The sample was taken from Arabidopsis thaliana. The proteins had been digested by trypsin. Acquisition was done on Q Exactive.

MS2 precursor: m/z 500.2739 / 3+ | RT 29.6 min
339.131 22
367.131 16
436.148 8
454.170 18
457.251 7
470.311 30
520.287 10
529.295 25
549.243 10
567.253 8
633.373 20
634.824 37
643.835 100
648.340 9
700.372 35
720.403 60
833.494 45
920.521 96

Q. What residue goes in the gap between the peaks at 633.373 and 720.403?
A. For a gap of 87.030, the match is serine (S), with residue mass 87.032.

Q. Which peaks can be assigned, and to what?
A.
m/z 470.311: y(4)
m/z 520.287: y(9)-18^2
m/z 529.295: y(9)^2
m/z 633.373: y(5)
m/z 634.824: y(12)-18^2
m/z 643.835: y(12)^2
m/z 700.372: y(13)^2
m/z 720.403: y(6)
m/z 833.494: y(7)
m/z 920.521: y(8)

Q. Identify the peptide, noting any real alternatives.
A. VIGGDHSISYPVVR - 99%